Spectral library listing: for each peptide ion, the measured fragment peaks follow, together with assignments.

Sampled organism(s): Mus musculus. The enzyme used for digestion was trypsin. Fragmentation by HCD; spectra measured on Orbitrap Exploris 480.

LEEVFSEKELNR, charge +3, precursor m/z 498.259
#1 Ion at 171.150, int. 92
#2 Ion at 175.119, int. 33 (y1)
#3 Ion at 185.093, int. 23
#4 Ion at 197.129, int. 31
#5 Ion at 201.124, int. 50 (int. EV-CO)
#6 Ion at 215.140, int. 69 (a2)
#7 Ion at 229.119, int. 33 (int. EV)
#8 Ion at 243.135, int. 34 (b2)
#9 Ion at 259.093, int. 26 (int. EE)
#10 Ion at 260.847, int. 21
#11 Ion at 319.187, int. 20
#12 Ion at 325.186, int. 31
#13 Ion at 398.733, int. 59
#14 Ion at 511.767, int. 67 (y8++)
#15 Ion at 522.303, int. 25
#16 Ion at 537.269, int. 43 (b9-H2O++)
#17 Ion at 561.299, int. 34 (y9++)
#18 Ion at 584.380, int. 100
#19 Ion at 617.807, int. 25
#20 Ion at 659.384, int. 43 (y5)
#21 Ion at 681.344, int. 27 (y11-H2O++)
#22 Ion at 788.438, int. 31 (y6)
#23 Ion at 796.457, int. 67
#24 Ion at 875.467, int. 35 (y7)
#25 Ion at 876.468, int. 37 (y7 13C)
#26 Ion at 1022.521, int. 44 (y8)
#27 Ion at 1058.439, int. 24
#28 Ion at 1418.567, int. 23
Est. probability: 99%